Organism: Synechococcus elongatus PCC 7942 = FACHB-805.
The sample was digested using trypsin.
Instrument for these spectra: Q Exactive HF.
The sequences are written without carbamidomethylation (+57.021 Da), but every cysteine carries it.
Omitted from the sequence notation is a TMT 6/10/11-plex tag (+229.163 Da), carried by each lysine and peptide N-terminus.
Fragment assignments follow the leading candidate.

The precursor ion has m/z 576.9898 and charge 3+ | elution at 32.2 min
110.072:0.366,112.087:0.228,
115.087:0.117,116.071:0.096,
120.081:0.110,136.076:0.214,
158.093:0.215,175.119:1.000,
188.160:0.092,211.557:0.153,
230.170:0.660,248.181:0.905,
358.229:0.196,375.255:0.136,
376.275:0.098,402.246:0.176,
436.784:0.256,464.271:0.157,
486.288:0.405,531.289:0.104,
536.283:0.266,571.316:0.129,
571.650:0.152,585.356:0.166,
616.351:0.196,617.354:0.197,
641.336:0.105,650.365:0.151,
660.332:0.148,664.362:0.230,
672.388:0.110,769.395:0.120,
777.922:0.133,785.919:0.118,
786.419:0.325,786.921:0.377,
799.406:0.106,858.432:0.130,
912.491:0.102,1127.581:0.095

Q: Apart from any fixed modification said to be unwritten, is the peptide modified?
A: No reportable modification.

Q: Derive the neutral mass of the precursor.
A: The calculation (m/z − 1.00728) × 3 returns 1727.948 Da.

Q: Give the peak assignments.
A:
immonium R-NH3: 112.09
y1-NH3: 158.09
y1: 175.12
whole tag: 230.17
b1: 358.23
y3: 402.25
b2: 486.29
y4: 531.29
precursor-NH3 3+: 571.32
precursor-NH3 3+ M+1: 571.65
b3: 585.36
y5: 660.33
b9 2+: 664.36
b4: 672.39
b11 2+: 777.92
y6-NH3: 799.41
y7-NH3: 912.49
y9-NH3: 1127.58

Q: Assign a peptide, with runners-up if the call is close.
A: QQVSQLREELNR - near certain